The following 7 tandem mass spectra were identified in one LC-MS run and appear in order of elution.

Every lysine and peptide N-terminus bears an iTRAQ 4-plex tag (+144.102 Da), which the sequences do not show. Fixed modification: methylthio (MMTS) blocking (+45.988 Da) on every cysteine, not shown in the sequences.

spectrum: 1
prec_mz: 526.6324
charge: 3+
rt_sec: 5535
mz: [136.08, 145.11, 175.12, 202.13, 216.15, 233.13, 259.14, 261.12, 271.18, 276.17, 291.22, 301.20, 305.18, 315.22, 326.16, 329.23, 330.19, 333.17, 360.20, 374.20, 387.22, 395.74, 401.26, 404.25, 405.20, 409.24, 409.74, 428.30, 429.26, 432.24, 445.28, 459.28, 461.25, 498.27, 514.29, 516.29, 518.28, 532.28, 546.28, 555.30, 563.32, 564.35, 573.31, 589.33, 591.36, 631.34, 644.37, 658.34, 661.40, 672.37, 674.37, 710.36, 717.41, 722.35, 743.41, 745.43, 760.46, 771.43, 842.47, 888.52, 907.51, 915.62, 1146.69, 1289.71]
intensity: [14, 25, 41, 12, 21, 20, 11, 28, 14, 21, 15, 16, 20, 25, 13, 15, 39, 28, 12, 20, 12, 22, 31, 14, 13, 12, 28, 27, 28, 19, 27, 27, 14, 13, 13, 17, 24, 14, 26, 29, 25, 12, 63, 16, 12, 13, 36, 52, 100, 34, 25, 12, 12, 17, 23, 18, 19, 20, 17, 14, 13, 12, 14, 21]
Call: AVIYVQDLATGQR, fairly confident
Precursor error: +3.7 ppm
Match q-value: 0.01
Protein: Tol-Pal system protein TolB (tolB, B7J3G8)
Protein positions: 218-230
Residues whose order the peaks leave open: V5-L8, G11-Q12
Peak identities: 136.08 (immonium Y) | 175.12 (y1) | 216.15 (b1) | 315.22 (b2) | 360.20 (y3) | 428.30 (b3) | 461.25 (y4) | 532.28 (y5) | 591.36 (b4)

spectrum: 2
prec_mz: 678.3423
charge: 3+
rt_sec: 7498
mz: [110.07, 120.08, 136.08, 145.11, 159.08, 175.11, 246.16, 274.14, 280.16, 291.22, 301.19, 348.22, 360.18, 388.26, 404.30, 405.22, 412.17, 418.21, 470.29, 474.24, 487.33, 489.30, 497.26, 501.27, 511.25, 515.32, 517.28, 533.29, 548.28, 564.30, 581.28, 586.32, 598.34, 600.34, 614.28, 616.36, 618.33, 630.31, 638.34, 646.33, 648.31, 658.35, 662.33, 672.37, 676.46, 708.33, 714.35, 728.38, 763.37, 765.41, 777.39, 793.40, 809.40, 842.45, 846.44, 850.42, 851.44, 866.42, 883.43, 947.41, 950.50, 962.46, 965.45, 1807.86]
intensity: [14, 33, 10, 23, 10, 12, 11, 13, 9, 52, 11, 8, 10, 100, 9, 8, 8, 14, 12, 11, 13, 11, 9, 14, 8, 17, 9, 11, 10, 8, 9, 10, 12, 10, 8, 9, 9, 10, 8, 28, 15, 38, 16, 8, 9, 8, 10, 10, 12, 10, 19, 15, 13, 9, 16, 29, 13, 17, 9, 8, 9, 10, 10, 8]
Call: LM(ox)QEFGFSSVMEVPK, fairly confident
Precursor error: -9.9 ppm
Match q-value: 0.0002
Protein: Large ribosomal subunit protein uL5 (rplE, A0A2W1K7E4)
Protein positions: 17-31
Residues whose order the peaks leave open: L1-Q3, F7-V13
Peak identities: 120.08 (immonium F) | 291.22 (y1) | 388.26 (y2) | 533.29 (b3) | 662.33 (b4) | 809.40 (b5) | 866.42 (b6)

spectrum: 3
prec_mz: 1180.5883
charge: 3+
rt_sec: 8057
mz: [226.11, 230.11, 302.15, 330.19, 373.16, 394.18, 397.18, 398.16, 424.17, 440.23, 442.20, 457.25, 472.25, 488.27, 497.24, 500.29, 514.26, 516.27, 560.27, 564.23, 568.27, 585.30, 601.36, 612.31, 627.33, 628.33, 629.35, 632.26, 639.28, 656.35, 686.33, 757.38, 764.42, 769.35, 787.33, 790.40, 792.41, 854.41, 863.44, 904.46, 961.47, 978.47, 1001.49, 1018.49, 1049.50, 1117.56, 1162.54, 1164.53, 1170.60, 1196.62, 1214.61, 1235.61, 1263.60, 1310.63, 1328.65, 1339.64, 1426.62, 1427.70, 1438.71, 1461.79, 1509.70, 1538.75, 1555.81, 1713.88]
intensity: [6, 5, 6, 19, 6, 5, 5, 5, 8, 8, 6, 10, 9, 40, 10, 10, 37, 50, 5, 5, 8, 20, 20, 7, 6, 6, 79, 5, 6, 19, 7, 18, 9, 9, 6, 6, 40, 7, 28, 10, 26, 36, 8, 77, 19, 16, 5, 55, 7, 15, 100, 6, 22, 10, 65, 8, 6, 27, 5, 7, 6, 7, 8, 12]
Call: ANWLYADADVYTNGQGTQVNPVGGFTAAGPQGR, fairly confident
Precursor error: +12.5 ppm
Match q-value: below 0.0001
Residues whose order the peaks leave open: A1-N2, Y11-Q15, G16-T17, P30-R33
Peak identities: 226.11 (int(PQ)) | 330.19 (b2) | 440.23 (y4-NH3) | 457.25 (y4) | 472.25 (y10-H2O 2+) | 488.27 (a3) | 497.24 (y5-NH3) | 514.26 (y5) | 516.27 (b3) | 568.27 (y6-NH3) | 585.30 (y6) | 601.36 (a4) | 612.31 (b4-NH3) | 629.35 (b4) | 656.35 (y7) | 757.38 (y8) | 764.42 (a5) | 792.41 (b5) | 863.44 (b6) | 904.46 (y9) | 961.47 (b7-NH3) | 978.47 (b7) | 1001.49 (y11-NH3) | 1018.49 (y11) | 1049.50 (b8) | 1117.56 (y12) | 1164.53 (b9) | 1196.62 (y13-H2O) | 1214.61 (y13) | 1263.60 (b10) | 1310.63 (y14-H2O) | 1328.65 (y14) | 1427.70 (y15) | 1509.70 (b12-H2O) | 1538.75 (y16-NH3) | 1555.81 (y16) | 1713.88 (y18)

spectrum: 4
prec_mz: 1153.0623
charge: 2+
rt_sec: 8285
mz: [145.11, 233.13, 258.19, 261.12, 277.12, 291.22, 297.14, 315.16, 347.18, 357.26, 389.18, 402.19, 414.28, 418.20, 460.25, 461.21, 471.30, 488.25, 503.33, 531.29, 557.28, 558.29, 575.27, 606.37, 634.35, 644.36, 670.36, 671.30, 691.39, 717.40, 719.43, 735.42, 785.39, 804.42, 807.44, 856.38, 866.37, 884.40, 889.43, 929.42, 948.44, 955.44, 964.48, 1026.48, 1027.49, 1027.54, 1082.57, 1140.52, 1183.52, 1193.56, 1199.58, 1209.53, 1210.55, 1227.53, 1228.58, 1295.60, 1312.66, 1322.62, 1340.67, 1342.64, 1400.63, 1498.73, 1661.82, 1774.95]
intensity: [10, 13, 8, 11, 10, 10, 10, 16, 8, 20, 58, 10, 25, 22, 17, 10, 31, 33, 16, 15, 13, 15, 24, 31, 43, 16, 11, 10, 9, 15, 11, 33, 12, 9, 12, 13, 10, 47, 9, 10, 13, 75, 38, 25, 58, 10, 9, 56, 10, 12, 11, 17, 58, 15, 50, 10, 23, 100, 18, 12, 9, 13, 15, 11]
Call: SDAILYVSDDSFETDVLK, fairly confident
Precursor error: -22.4 ppm
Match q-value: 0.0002
Residues whose order the peaks leave open: S1-A3, V7-S8, S11-E13, T14-L17
Peak identities: 291.22 (y1) | 418.20 (b3) | 531.29 (b4) | 644.36 (b5) | 719.43 (y5) | 807.44 (b6) | 1082.57 (y8) | 1295.60 (y10-NH3) | 1312.66 (y10) | 1498.73 (y12) | 1661.82 (y13)

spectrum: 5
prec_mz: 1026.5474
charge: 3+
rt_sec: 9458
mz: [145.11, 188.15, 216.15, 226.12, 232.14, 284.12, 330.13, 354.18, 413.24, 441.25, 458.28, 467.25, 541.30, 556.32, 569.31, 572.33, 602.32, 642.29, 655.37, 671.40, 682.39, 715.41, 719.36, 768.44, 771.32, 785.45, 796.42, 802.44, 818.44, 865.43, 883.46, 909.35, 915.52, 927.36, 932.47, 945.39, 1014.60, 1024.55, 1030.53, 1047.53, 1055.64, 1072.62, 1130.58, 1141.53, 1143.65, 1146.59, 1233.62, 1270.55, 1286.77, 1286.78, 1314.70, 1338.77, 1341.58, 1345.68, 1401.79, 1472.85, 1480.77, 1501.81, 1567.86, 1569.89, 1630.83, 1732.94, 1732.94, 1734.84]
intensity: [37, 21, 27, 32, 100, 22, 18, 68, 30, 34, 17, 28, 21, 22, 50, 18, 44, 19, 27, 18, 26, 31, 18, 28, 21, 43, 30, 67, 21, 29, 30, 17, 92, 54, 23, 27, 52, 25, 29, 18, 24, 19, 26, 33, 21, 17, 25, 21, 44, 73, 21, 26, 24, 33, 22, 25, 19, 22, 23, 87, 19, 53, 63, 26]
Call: APQQLNSFLSDYPADKVLSLGVVDGR, confident
Precursor error: -7.6 ppm
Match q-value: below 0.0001
Protein: 5-methyltetrahydropteroyltriglutamate--homocysteine methyltransferase (metE, B5ELU7)
Protein positions: 293-318
Residues whose order the peaks leave open: P2-Q3, N6-S7, L9-D11, G21-D24, G25-R26
Peak identities: 188.15 (a1) | 216.15 (b1) | 232.14 (y2) | 330.13 (y3-NH3) | 354.18 (int(PQQ)) | 441.25 (b3) | 467.25 (int(PQQL)) | 556.32 (int(PADK)) | 569.31 (b4) | 602.32 (y6) | 682.39 (b5) | 715.41 (y7) | 785.45 (y14 2+) | 802.44 (y8) | 883.46 (b7) | 915.52 (y9) | 1014.60 (y10) | 1024.55 (y18 2+) | 1030.53 (b8) | 1286.78 (y11) | 1345.68 (b11) | 1401.79 (y12) | 1472.85 (y13) | 1569.89 (y14) | 1732.94 (y15)

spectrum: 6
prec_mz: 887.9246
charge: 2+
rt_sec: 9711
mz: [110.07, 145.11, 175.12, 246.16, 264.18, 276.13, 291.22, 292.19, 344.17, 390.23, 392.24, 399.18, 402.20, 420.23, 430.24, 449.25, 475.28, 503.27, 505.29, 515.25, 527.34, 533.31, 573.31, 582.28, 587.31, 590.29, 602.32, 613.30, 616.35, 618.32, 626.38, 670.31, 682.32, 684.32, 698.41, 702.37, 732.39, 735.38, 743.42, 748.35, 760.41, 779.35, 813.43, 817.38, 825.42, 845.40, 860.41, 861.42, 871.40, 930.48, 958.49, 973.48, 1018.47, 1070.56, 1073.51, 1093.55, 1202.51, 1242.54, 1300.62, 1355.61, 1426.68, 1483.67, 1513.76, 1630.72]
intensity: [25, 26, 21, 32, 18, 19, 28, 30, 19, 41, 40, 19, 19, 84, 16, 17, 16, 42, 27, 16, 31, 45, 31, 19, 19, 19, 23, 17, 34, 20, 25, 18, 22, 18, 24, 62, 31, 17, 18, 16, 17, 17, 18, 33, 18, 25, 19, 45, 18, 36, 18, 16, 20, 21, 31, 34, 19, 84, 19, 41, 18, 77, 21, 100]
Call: FGAICYLDEVVEAR, confident
Precursor error: -11.6 ppm
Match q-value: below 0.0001
Residues whose order the peaks leave open: V10-E12, A13-R14
Peak identities: 246.16 (y2) | 264.18 (a1) | 392.24 (a3) | 420.23 (b3) | 533.31 (b4) | 682.32 (b5) | 702.37 (y6) | 817.38 (y7) | 845.40 (b6) | 930.48 (y8) | 1073.51 (b8) | 1093.55 (y9) | 1202.51 (b9) | 1242.54 (y10) | 1355.61 (y11) | 1426.68 (y12) | 1483.67 (y13)

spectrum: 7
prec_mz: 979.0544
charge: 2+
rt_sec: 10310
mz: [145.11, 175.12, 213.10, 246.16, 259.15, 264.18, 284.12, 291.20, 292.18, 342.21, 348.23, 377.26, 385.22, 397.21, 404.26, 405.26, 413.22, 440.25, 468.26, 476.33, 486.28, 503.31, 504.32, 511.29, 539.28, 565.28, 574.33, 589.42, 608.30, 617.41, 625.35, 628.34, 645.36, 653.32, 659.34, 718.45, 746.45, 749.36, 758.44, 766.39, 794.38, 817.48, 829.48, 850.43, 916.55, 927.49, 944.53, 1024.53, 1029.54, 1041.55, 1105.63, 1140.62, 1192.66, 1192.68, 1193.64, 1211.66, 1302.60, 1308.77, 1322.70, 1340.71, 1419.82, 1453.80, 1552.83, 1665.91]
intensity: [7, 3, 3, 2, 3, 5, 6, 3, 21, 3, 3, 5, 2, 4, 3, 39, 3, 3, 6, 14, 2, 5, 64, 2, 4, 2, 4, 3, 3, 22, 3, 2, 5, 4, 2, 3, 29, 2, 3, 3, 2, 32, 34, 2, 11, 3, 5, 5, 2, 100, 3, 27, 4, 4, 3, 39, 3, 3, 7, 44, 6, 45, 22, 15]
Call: FLVLEAVPDALAANITR, confident
Precursor error: -11.4 ppm
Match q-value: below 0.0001
Protein: 3-methyl-2-oxobutanoate hydroxymethyltransferase (panB, B5ES07)
Protein positions: 177-193
Residues whose order the peaks leave open: A13-T16
Peak identities: 175.12 (y1) | 264.18 (a1) | 284.12 (int(PDA)) | 292.18 (b1) | 377.26 (a2) | 397.21 (int(EAVP)) | 405.26 (b2) | 476.33 (a3) | 504.32 (b3) | 539.28 (int(PDALAA)) | 574.33 (y5) | 589.42 (a4) | 617.41 (b4) | 628.34 (y6-NH3) | 645.36 (y6) | 746.45 (b5) | 758.44 (y7) | 817.48 (b6) | 829.48 (y8) | 916.55 (b7) | 927.49 (y9-NH3) | 944.53 (y9) | 1024.53 (y10-NH3) | 1041.55 (y10) | 1140.62 (y11) | 1193.64 (y12-H2O) | 1211.66 (y12) | 1322.70 (y13-H2O) | 1340.71 (y13) | 1453.80 (y14) | 1552.83 (y15) | 1665.91 (y16)

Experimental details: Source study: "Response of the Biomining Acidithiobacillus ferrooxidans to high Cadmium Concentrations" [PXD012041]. Material from Acidithiobacillus ferrooxidans ATCC 53993 was analysed. The sample: strain: ATCC 53993; material: cells; itraq mix: control (114), adapted to 100 mM CdSO4 (115), 60 min shock in 75 mM CdSO4 (116). Proteolysis was carried out with trypsin. The spectra were recorded on TripleTOF 5600.